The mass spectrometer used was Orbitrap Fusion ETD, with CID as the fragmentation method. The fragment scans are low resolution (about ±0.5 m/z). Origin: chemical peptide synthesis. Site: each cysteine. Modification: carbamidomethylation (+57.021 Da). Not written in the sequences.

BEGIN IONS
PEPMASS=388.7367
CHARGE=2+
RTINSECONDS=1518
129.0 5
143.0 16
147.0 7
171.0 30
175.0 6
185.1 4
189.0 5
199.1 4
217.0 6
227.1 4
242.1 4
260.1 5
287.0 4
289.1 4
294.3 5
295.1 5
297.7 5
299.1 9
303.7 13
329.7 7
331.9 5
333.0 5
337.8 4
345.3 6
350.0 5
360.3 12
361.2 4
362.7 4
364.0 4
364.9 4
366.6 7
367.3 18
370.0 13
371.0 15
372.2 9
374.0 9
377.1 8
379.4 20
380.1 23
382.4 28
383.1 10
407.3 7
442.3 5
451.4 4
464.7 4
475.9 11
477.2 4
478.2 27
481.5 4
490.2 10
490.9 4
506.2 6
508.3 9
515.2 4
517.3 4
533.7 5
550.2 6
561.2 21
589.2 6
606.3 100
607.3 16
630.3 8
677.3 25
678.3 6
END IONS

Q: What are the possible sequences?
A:
- VAQAFLK (0.99)

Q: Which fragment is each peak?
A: [(147.0, "y1"), (260.1, "y2"), (407.3, "y3"), (478.2, "y4"), (606.3, "y5"), (303.7, "y5(2+)"), (677.3, "y6"), (171.0, "b2"), (299.1, "b3"), (370.0, "b4"), (517.3, "b5"), (630.3, "b6"), (129.0, "y1-H2O"), (242.1, "y2-H2O"), (143.0, "a2"), (607.3, "y5 iso1"), (678.3, "y6 iso1")]

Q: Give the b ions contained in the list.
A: b2, b3, b4, b5 and b6.

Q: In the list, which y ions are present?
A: y1, y2, y3, y4, y5 and y6.